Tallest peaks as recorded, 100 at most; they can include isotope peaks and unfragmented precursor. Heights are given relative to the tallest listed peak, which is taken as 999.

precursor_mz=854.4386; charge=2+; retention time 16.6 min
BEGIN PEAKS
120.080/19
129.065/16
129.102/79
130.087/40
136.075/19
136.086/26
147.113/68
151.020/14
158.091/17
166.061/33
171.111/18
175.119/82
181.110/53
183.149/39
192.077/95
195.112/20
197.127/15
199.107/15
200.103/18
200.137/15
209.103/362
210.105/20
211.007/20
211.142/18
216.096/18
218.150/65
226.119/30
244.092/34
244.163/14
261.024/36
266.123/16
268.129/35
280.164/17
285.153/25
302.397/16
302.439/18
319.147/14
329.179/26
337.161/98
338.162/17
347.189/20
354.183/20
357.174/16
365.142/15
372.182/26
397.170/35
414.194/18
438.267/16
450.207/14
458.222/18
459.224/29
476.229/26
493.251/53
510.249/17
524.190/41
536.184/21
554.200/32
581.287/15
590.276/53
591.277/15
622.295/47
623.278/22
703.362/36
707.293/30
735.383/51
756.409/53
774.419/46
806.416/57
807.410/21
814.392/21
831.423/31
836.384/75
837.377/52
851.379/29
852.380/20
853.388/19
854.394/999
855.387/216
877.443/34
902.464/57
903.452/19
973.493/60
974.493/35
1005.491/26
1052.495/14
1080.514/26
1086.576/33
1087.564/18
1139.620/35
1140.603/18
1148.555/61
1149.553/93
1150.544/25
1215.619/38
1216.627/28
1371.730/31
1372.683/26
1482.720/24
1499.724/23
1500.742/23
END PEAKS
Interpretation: AHQK(fo)ELAAQLNEEAK (good)
Formula: C72H118N22O26 | Theoretical neutral mass: 1706.8588 Da | Precursor mass error: +2.3 ppm | Bond coverage: 13 of 14 | Order taken from the database: A1-H2
Fragment matches:
- y1-18, 129.102
- y1-17, 130.087
- y1, 147.113
- a2, 181.110
- AQ internal, 200.103
- y2-18, 200.137
- b2, 209.103
- b2 M+1, 210.105
- NE-28 internal, 216.096
- y2, 218.150
- NE internal, 244.092
- HQ internal, 266.123
- QK(fo) internal, 285.153
- b3-18, 319.147
- y3-18, 329.179
- b3, 337.161
- b3 M+1, 338.162
- y3, 347.189
- LNE internal, 357.174
- y4-18, 458.222
- y4, 476.229
- b4, 493.251
- y5, 590.276
- y5 M+1, 591.277
- b5, 622.295
- y6, 703.362
- b6, 735.383
- b7, 806.416
- y7-17, 814.392
- y7, 831.423
- b8, 877.443
- y8, 902.464
- y9, 973.493
- y9 M+1, 974.493
- y10, 1086.576
- y11, 1215.619
- y11 M+1, 1216.627
- y12, 1371.730
- y13-17, 1482.720

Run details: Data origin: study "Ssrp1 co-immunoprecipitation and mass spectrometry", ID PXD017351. Sample source (organism): Mus musculus. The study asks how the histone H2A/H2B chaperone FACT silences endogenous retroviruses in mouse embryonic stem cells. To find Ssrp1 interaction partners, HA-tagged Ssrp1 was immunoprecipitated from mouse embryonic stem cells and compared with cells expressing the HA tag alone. The sample: strain: E14 embryonic stem cells; material: cells; treatment: bait: 3HA-Ssrp1; extract: anti-HA immunoprecipitation. Proteins were subjected to digestion with trypsin. Spectra from Q Exactive, fragmentation method HCD.